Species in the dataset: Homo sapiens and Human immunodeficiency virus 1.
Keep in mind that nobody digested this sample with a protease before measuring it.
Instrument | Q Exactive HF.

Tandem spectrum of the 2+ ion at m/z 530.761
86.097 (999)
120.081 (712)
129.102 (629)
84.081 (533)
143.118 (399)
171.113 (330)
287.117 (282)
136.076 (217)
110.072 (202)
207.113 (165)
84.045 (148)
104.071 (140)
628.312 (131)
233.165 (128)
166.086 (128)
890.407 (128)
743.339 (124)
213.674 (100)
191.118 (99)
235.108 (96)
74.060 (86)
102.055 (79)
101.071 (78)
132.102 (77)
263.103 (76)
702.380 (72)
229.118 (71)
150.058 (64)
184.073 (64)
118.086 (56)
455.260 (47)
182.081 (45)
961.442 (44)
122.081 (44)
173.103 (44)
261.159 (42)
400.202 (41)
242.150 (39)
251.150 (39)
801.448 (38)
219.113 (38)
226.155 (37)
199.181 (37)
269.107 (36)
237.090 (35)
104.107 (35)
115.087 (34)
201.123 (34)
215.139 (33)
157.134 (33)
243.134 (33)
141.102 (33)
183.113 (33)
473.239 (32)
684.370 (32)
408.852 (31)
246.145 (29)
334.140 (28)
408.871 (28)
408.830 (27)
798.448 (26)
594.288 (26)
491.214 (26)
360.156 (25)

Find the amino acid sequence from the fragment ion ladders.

Precursor m/z 530.761, charge 2+, neutral mass 1059.507 Da.

y series, read from the C-terminus, starting from water plus a proton (19.018):
y1 150.058: +131.040 = M
y2 287.117: +137.059 = H
y3 400.202: +113.085 = L/I
y5 628.312: +228.110 = tentatively D + L/I, or E + V, or M + P, order unknown
y6 743.339: +115.027 = D
y7 890.407: +147.068 = F
y8 961.442: +71.035 = A
How far from the last y ion to MH+? 99.07 = V

What the steps support is VAFD[228.110 Da]LHM; they leave the rest open. I and L are not distinguished.

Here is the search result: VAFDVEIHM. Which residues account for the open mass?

228.110: VE, 228.111 by calculation
Peptide mass: 1059.506 Da (calculated).

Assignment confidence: very high, 99%
What each peak is: y1 +M (150.058); y2 +H (287.117); y3 +I (400.202); y5 +VE (628.312); y6 +D (743.339); y7 +F (890.407); y8 +A (961.442); b2 +VA (171.113); y2-H2O (269.107); a2 (143.118); internal AF-CO (191.118); internal VE-CO (201.123); internal EI-CO (215.139); internal AF (219.113); internal VE (229.118); internal FD-CO (235.108); internal EI (243.134); internal IH (251.150); internal FD (263.103); internal AFD (334.140); internal FDVE (491.214); immonium E-H2O (84.045); immonium L/I (86.097); immonium E (102.055); immonium H (110.072); immonium F (120.081)